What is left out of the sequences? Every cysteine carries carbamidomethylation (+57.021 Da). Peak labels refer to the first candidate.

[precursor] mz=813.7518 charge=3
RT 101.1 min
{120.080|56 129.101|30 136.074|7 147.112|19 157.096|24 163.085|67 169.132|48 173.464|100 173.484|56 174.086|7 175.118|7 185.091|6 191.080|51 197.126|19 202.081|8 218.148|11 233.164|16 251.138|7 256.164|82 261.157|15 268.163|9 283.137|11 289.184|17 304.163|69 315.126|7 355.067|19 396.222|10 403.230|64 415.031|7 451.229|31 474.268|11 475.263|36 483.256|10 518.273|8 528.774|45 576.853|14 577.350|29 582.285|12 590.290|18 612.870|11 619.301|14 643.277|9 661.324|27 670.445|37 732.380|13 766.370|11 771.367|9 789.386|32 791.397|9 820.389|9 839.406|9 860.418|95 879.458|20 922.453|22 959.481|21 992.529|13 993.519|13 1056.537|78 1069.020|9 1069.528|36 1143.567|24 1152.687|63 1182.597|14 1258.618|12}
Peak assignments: 147.11 -> y1 +K; 218.15 -> y2 +A; 289.18 -> y3 +A; 475.26 -> y4 +W; 590.29 -> y5 +D; 661.32 -> y6 +A; 789.39 -> y7 +Q; 860.42 -> y8 +A; 959.48 -> y9 +V; 1056.54 -> y10 +P; 528.77 -> y10++; 1143.57 -> y11 +S; 191.08 -> b1 +(carb)-F; 304.16 -> b2 +L; 451.23 -> b3 +F; 922.45 -> b7; 1069.53 -> b8 +F; 1182.60 -> b9 +I; 129.10 -> y1-H2O; 771.37 -> y7-H2O; 163.09 -> a1; 157.10 -> int SP-CO; 169.13 -> int PV-CO; 174.09 -> int NS-CO; 185.09 -> int SP; 197.13 -> int PV; 202.08 -> int NS; 233.16 -> int LF-CO; 261.16 -> int LF; 268.16 -> int PVA; 315.13 -> int QAD; 396.22 -> int PVAQ; 582.29 -> int PVAQAD; 120.08 -> imm. F
Sequences that fit:
1. (carb)-FLFLDKDFINSPVAQADWAAK (0.85)
2. other (0.15)
Modifications: carbamylation on the N-terminus
Explained intensity: 59%
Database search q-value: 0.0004
Species: Labeo rohita
Stretches of unproven order: L4-D7

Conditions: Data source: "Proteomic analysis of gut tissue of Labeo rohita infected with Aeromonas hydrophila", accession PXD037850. The sample material stems from Labeo rohita. Recorded for this sample: material: intestine tissue; treatment: vehicle (PBS injection); time: 48 hours post infection. For digestion, trypsin was used. Instrument used: Orbitrap Fusion. Fragmentation used: HCD.